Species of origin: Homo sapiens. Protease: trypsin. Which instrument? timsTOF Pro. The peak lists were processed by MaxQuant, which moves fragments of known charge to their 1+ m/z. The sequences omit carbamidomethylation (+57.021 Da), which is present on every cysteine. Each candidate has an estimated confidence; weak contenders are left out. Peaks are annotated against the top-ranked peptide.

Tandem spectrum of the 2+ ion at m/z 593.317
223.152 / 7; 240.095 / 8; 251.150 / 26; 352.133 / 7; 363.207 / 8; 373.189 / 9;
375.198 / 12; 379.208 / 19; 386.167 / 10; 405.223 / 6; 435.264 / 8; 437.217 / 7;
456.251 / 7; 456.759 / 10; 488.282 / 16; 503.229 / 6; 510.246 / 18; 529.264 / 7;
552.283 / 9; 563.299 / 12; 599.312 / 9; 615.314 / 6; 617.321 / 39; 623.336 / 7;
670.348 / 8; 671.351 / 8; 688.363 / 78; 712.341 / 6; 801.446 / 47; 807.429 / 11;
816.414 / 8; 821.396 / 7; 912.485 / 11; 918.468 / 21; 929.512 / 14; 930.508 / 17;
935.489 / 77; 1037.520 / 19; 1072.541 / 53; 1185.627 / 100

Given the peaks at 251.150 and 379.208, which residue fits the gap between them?
With a residue mass of 128.059, glutamine (Q) matches the gap of 128.058.

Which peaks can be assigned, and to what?
ion	m/z
y5	563.299
y7 +MI	807.429
y8 +Q	935.489
y9 +H	1072.541
b2 +LH	251.150
b3 +Q	379.208
b4 +M	510.246
b5 +I	623.336
y8-NH3	918.468
a2	223.152
precursor	1185.627
int. QMI	373.189

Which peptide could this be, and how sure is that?
LHQMIELSSK
How sure: 0.99

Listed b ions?
b2, b3, b4 and b5.

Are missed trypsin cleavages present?
No missed sites.